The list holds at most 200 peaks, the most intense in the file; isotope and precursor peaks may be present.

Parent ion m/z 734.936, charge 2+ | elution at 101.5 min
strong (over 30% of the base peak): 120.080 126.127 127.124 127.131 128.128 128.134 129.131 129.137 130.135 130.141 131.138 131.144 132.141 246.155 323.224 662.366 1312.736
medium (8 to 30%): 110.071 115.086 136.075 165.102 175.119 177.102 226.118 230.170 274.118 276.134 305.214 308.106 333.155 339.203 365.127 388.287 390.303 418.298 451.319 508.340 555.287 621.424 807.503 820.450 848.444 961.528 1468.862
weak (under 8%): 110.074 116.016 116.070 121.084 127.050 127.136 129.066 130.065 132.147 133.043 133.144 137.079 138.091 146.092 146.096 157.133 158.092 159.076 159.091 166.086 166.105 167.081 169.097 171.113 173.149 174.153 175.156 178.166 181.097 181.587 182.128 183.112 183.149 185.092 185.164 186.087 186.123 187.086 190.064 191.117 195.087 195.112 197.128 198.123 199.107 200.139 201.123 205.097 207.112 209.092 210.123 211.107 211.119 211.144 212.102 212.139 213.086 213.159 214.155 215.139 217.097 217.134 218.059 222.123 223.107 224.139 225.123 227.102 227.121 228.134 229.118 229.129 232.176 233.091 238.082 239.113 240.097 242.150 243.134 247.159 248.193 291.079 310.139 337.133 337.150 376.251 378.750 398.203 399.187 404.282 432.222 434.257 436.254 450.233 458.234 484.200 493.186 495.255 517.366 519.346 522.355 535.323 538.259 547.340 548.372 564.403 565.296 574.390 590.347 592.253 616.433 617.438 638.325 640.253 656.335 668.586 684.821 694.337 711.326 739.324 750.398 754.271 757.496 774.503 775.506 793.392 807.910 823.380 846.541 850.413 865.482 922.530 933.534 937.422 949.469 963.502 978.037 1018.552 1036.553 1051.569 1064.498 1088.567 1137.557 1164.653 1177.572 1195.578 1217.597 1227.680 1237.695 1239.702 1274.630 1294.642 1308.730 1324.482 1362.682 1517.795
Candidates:
1. (tmtpro)-LEDWLGK(tmtpro)	confident
PTMs: a TMTpro tag on the N-terminus and a TMTpro tag on K7
Calculated monoisotopic mass: 1467.8583 Da
Share of listed intensity explained: 61%
Bonds covered: 6 of 6
From protein: Methionine--tRNA ligase, cytoplasmic (Mars1, Q68FL6)
Residues: 463-469
Species: Mus musculus
Residues the ladder does not order: none
Matched peaks: 451.319 y(1), 508.340 y(2), 621.424 y(3), 807.503 y(4), 922.530 y(5), 1051.569 y(6), 418.298 b(1), 547.340 b(2), 662.366 b(3), 848.444 b(4), 961.528 b(5), 1018.552 b(6), 390.303 a(1), 519.346 a(2), 820.450 a(4), 933.534 a(5), 1468.862 precursor, 159.091 immonium W, 305.214 cleaved tag, 126.127 tag reporter, 127.124 tag reporter, 127.131 tag reporter, 127.136 tag reporter, 128.128 tag reporter, 128.134 tag reporter, 129.131 tag reporter, 129.137 tag reporter, 130.135 tag reporter, 130.141 tag reporter, 131.138 tag reporter, 131.144 tag reporter, 132.141 tag reporter, 132.147 tag reporter, 133.144 tag reporter

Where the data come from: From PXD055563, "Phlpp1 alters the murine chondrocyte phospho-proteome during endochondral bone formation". This one is from Mus musculus. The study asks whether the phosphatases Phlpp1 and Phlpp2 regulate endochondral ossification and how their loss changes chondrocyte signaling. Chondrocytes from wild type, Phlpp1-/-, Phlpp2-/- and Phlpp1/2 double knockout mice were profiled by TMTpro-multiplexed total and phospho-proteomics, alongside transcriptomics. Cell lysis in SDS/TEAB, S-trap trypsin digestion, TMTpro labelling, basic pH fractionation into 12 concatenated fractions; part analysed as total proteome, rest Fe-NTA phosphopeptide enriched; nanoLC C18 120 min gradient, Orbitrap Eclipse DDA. Peptides were produced with trypsin as the protease.